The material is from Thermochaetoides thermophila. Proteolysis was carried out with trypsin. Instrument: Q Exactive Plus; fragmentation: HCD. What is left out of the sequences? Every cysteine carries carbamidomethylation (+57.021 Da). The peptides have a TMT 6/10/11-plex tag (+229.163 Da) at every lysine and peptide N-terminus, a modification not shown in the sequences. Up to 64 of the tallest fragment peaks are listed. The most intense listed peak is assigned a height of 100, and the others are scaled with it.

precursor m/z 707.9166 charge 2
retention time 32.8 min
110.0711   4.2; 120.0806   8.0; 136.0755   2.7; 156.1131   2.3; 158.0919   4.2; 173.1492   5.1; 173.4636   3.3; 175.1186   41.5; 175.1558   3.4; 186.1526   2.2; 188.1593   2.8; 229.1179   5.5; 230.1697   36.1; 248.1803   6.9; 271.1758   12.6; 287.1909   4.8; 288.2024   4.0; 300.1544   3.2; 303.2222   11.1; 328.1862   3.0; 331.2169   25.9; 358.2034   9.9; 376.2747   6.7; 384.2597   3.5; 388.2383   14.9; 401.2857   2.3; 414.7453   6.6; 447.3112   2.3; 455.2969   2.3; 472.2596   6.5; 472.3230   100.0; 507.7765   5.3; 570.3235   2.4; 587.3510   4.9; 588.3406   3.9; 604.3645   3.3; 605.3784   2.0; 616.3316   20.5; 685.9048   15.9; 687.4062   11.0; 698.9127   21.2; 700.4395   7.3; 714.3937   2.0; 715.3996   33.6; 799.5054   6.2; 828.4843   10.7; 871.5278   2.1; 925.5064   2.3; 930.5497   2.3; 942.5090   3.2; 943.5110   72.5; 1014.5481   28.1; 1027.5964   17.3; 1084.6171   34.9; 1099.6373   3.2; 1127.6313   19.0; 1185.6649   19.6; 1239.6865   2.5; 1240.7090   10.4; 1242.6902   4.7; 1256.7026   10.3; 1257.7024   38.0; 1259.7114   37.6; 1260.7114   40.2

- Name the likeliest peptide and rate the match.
  - TGPMVLDALLR, confident

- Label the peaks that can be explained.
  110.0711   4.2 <?>; 120.0806   8.0 <?>; 136.0755   2.7 <?>; 156.1131   2.3 <?>; 158.0919   4.2 <y(1)-NH3>; 173.1492   5.1 <?>; 173.4636   3.3 <?>; 175.1186   41.5 <y(1)>; 175.1558   3.4 <?>; 186.1526   2.2 <?>; 188.1593   2.8 <?>; 229.1179   5.5 <internal LD>; 230.1697   36.1 <tag ion>; 248.1803   6.9 <?>; 271.1758   12.6 <y(2)-NH3>; 287.1909   4.8 <?>; 288.2024   4.0 <y(2)>; 300.1544   3.2 <internal LDA>; 303.2222   11.1 <a(1)>; 328.1862   3.0 <internal VLD>; 331.2169   25.9 <b(1)>; 358.2034   9.9 <?>; 376.2747   6.7 <?>; 384.2597   3.5 <y(3)-NH3>; 388.2383   14.9 <b(2)>; 401.2857   2.3 <y(3)>; 414.7453   6.6 <?>; 447.3112   2.3 <?>; 455.2969   2.3 <y(4)-NH3>; 472.2596   6.5 <?>; 472.3230   100.0 <y(4)>; 507.7765   5.3 <?>; 570.3235   2.4 <y(5)-NH3>; 587.3510   4.9 <y(5)>; 588.3406   3.9 <a(4)>; 604.3645   3.3 <?>; 605.3784   2.0 <?>; 616.3316   20.5 <b(4)>; 685.9048   15.9 <?>; 687.4062   11.0 <a(5)>; 698.9127   21.2 <prec-H2O++>; 700.4395   7.3 <y(6)>; 714.3937   2.0 <?>; 715.3996   33.6 <b(5)>; 799.5054   6.2 <y(7)>; 828.4843   10.7 <b(6)>; 871.5278   2.1 <?>; 925.5064   2.3 <b(7)-H2O>; 930.5497   2.3 <y(8)>; 942.5090   3.2 <?>; 943.5110   72.5 <b(7)>; 1014.5481   28.1 <b(8)>; 1027.5964   17.3 <y(9)>; 1084.6171   34.9 <y(10)>; 1099.6373   3.2 <a(9)>; 1127.6313   19.0 <b(9)>; 1185.6649   19.6 <?>; 1239.6865   2.5 <?>; 1240.7090   10.4 <b(10)>; 1242.6902   4.7 <?>; 1256.7026   10.3 <?>; 1257.7024   38.0 <?>; 1259.7114   37.6 <?>; 1260.7114   40.2 <?>

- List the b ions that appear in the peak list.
  b1, b2, b4, b5, b6, b7, b8, b9 and b10.

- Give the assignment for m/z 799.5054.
  The signal at m/z 799.5054 corresponds to y(7), namely the last 7 residues (VLDALLR), charge 1+.

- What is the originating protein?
  Succinate dehydrogenase [ubiquinone] iron-sulfur subunit, mitochondrial (CTHT_0054850, G0SBU7, Chaetomium thermophilum), residues 84 to 94.